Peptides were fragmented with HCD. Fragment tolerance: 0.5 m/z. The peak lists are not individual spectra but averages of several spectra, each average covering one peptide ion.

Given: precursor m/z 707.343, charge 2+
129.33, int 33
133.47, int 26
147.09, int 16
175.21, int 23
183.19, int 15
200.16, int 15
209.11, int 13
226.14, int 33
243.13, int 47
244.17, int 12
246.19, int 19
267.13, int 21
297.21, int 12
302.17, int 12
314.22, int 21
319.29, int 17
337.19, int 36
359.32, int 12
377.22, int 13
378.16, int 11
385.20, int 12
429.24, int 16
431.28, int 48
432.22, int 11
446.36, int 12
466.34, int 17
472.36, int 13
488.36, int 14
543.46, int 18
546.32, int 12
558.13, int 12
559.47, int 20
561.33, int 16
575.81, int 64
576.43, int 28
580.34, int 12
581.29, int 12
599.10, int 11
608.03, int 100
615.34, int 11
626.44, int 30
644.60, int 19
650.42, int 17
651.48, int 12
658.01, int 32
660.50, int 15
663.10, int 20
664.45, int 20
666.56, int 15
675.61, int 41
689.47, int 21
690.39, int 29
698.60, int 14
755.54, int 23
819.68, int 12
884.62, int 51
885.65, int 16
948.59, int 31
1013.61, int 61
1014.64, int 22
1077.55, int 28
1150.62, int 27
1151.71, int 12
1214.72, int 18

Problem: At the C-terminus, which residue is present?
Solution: It is arginine (R).

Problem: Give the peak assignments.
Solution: 175.21 y1, 183.19 b2-NH3, 200.16 b2, 246.19 y2, 337.19 b3, 359.32 y3, 472.36 y4, 543.46 y5, 608.03 y10++, 690.39 y6, 698.60 parent-H2O++, 948.59 y8, 1077.55 y9, 1150.62 b10-H2O, 1151.71 b10-H2O iso1, 1214.72 y10

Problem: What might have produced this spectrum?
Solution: AQHEEEM(ox)ALIAR, 99%

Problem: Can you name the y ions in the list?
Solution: y1, y2, y3, y4, y5, y6, y8, y9 and y10.